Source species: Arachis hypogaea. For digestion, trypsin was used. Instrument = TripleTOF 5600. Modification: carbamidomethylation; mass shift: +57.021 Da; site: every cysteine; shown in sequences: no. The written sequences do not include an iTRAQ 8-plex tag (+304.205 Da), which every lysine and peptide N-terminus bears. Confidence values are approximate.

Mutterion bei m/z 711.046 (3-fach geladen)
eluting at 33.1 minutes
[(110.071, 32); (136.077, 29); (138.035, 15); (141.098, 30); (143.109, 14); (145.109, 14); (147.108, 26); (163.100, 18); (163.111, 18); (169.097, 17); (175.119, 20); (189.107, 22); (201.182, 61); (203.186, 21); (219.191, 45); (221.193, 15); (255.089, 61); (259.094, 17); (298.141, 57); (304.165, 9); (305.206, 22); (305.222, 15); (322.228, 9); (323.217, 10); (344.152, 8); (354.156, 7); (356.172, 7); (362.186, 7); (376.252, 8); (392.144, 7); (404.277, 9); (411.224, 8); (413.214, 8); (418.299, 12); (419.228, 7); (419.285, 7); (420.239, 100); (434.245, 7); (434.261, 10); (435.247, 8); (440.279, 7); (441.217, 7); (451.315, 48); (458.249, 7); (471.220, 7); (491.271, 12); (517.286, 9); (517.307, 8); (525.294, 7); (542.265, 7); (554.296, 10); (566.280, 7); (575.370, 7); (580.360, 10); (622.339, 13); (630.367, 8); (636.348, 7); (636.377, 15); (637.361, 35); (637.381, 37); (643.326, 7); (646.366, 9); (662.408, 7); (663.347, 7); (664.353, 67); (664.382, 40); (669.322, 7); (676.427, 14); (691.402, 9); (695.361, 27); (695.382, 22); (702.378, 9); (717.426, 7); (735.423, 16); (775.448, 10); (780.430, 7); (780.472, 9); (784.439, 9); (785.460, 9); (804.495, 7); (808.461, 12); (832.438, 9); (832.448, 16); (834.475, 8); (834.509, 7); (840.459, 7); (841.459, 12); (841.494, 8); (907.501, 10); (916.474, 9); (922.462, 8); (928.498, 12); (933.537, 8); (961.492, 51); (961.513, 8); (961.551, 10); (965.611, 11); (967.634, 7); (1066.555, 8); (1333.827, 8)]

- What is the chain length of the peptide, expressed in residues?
  14 residues in total.

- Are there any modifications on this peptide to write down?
  No.

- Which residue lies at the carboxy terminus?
  Lysine (K)

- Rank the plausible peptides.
  DPFPAELESGFGEK
ID confidence: 0.99
Not ruled out: -

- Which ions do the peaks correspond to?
  b1 420.239; b3 664.353; b6 961.492; y1 451.315; y3 637.381; b5 832.448; a3 636.377; y6 928.498; y5 841.459; y2 580.360; y4 784.439; b2 517.286; int PAEL 411.224; int PFPA 413.214

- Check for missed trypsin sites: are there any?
  None were missed.